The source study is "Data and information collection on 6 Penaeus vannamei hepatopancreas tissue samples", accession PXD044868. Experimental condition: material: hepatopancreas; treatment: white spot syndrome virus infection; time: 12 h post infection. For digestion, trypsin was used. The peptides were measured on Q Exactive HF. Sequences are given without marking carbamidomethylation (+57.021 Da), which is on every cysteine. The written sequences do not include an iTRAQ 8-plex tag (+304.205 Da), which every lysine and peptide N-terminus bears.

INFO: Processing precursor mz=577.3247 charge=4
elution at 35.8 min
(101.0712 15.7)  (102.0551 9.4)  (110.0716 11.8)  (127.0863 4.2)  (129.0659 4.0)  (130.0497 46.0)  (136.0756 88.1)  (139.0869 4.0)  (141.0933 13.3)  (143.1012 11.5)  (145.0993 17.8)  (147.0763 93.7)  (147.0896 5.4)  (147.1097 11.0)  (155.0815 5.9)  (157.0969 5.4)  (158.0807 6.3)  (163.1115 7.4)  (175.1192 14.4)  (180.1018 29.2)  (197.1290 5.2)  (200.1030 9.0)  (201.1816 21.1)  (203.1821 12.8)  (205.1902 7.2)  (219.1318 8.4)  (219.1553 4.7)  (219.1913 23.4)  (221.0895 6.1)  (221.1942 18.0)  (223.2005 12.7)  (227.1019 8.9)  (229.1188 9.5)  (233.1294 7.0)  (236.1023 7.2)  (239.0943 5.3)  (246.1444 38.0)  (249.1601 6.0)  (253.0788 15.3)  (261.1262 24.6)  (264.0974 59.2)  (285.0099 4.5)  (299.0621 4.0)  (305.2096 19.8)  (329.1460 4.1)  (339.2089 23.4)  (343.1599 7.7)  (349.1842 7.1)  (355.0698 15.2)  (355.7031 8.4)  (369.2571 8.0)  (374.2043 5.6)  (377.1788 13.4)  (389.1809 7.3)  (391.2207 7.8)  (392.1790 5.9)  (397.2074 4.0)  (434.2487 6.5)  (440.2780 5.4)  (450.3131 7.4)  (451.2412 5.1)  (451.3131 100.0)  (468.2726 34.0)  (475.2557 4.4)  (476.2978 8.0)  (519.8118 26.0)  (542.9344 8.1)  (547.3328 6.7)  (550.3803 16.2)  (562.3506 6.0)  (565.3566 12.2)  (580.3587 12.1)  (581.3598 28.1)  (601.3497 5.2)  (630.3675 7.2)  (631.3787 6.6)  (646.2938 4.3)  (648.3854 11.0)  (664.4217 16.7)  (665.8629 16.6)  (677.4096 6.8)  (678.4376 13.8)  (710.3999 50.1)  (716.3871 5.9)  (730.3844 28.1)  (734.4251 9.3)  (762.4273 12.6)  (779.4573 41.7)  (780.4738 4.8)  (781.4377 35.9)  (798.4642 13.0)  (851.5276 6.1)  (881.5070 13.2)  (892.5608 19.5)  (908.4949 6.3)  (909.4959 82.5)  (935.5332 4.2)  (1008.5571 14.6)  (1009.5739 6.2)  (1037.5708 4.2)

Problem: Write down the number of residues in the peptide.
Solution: Peptide length = 11 residues.

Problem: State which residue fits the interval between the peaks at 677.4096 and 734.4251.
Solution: Gap: 57.0155 | Match: glycine (G) | Residue mass: 57.0215

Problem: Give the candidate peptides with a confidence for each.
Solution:
- KWDYEELGPEK 0.99

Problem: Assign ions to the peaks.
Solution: 451.3131 -> y1, 580.3587 -> y2, 677.4096 -> y3, 339.2089 -> y3²⁺, 734.4251 -> y4, 369.2571 -> b1²⁺, 519.8118 -> b3²⁺, 665.8629 -> b5²⁺, 730.3844 -> b6²⁺, 562.3506 -> y2-H2O, 397.2074 -> int. ELGP, 102.0551 -> imm. E, 136.0756 -> imm. Y, 305.2096 -> intact tag

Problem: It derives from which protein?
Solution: Cj-cadherin (C7M84_012364, A0A3R7PF45), residues 411 to 421.